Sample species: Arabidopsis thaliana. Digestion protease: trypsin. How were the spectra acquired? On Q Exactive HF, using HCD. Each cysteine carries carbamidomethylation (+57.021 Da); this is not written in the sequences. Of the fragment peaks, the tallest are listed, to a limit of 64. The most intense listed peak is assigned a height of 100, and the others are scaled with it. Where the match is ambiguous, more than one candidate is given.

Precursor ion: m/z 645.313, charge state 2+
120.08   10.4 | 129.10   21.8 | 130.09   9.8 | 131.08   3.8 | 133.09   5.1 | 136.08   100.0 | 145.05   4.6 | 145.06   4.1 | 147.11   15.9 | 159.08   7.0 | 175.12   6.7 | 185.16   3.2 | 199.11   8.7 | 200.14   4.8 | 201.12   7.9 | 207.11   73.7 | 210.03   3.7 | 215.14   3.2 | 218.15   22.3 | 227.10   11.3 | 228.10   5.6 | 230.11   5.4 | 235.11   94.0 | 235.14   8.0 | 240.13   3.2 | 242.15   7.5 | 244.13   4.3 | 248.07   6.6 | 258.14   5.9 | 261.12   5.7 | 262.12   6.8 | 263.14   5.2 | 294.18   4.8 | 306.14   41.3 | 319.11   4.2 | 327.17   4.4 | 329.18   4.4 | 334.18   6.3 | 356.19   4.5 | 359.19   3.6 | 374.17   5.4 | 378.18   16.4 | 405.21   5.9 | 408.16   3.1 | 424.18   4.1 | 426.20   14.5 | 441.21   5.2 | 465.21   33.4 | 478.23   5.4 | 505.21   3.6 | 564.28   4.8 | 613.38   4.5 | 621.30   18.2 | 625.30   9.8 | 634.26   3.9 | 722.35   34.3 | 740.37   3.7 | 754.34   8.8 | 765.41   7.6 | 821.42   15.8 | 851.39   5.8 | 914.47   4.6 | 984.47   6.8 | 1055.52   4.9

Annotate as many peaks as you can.
147.11 = y1; 218.15 = y2; 378.18 = y3; 465.21 = y4; 564.28 = y5; 621.30 = y6; 722.35 = y7; 821.42 = y8; 984.47 = y9; 1055.52 = y10; 235.11 = b2; 306.14 = b3; 129.10 = y1-H2O; 130.09 = y1-NH3; 200.14 = y2-H2O; 201.12 = y2-NH3; 207.11 = a2; 131.08 = int(TG-CO); 159.08 = int(TG); 235.14 = int(YV-CO); 240.13 = int(VTG-H2O); 244.13 = int(GVS); 248.07 = int(SC); 258.14 = int(VTG); 263.14 = int(YV); 319.11 = int(SCA); 334.18 = int(AYV); 405.21 = int(AAYV); 136.08 = immonium Y

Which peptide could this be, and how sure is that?
YAAYVTGVSCAK
P(correct): 0.99

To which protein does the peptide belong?
Inactive poly [ADP-ribose] polymerase RCD1 (RCD1, Q8RY59), residues 28 to 39; the same sequence is also encoded elsewhere (other genes: 5).